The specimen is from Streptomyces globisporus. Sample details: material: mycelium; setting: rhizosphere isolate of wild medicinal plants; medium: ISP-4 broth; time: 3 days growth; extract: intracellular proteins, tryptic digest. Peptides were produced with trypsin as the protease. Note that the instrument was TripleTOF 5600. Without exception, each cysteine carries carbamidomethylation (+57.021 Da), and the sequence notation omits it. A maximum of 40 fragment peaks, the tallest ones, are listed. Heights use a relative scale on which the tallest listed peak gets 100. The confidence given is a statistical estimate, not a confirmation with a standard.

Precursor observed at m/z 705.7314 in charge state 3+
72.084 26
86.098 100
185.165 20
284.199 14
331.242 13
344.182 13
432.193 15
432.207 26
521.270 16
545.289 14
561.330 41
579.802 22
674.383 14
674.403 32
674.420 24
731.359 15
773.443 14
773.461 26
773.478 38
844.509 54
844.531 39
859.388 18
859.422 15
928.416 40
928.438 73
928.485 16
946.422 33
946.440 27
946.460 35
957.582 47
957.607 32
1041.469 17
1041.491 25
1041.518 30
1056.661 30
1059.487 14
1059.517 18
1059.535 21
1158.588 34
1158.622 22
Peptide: FFHIDAQSIVLAVLTELAK
Reliability: 99%
Runners-up: n/a
Modified residues: none
Chemical formula: C100H159N23O27
Calculated mass: 2114.1776 Da
Matched peaks:
561.330 → y5
674.403 → y6
773.478 → y7
844.509 → y8
957.607 → y9
1056.661 → y10
432.207 → b3
545.289 → b4
731.359 → b6
859.422 → b7
946.440 → b8
1059.517 → b9
1158.588 → b10
579.802 → b10++
928.438 → b8-H2O
1041.518 → b9-H2O
521.270 → b9-H2O++
284.199 → internal-VLA
344.182 → internal-LTE
86.098 → L/I immonium